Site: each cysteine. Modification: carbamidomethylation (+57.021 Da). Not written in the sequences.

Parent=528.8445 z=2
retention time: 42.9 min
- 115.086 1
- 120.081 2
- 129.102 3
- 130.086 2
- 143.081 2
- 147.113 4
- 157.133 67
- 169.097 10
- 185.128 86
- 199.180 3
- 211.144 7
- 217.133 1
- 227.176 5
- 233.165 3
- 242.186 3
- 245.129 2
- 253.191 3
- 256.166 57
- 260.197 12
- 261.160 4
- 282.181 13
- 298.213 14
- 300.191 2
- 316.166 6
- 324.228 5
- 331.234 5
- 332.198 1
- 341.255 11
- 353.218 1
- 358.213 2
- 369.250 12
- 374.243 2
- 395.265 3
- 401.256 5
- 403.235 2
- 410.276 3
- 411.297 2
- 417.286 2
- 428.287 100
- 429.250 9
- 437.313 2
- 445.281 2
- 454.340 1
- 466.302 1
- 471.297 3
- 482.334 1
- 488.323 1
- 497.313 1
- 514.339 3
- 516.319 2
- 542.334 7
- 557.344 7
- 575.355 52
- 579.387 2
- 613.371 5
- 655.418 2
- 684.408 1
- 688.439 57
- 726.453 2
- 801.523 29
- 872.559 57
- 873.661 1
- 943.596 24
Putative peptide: LAALLFPALK 0.99
Mods: none
Theoretical neutral mass: 1055.6743 Da
Explained intensity: 91%
Bonds covered: 9 of 9
Source protein: Uncharacterized protein (Fjoh_3420, A5FEC9)
Position in protein: 219-228
Organism: Flavobacterium johnsoniae
Measured neutral mass: 1055.674 Da
Peak identities:
| m/z | ion |
|---|---|
| 115.086 | int(AA-CO) |
| 120.081 | imm. F |
| 129.102 | y1-H2O |
| 130.086 | y1-NH3 |
| 143.081 | int(AA) |
| 147.113 | y1 |
| 157.133 | a2 |
| 169.097 | int(PA) |
| 185.128 | b2 |
| 199.180 | int(LL-CO) |
| 217.133 | int(FP-CO) |
| 227.176 | int(LL) |
| 233.165 | int(LF-CO) |
| 242.186 | y2-H2O |
| 245.129 | int(FP) |
| 256.166 | b3 |
| 260.197 | y2 |
| 261.160 | int(LF) |
| 282.181 | int(PAL) |
| 298.213 | int(ALL) |
| 316.166 | int(FPA) |
| 331.234 | y3 |
| 341.255 | a4 |
| 358.213 | int(LFP) |
| 369.250 | b4 |
| 374.243 | int(LLF) |
| 410.276 | y4-H2O |
| 428.287 | y4 |
| 429.250 | int(LFPA) |
| 445.281 | int(ALLF) |
| 454.340 | a5 |
| 471.297 | int(LLFP) |
| 482.334 | b5 |
| 575.355 | y5 |
| 688.439 | y6 |
| 726.453 | b7 |
| 801.523 | y7 |
| 872.559 | y8 |
| 943.596 | y9 |

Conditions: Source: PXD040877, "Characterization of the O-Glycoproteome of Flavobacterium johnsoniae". Sample species: Flavobacterium johnsoniae UW101. The sample: strain: UW101; extract: SDS-PAGE gel bands, trypsin digest. Protein digestion was performed with trypsin. Run on Orbitrap Fusion Lumos.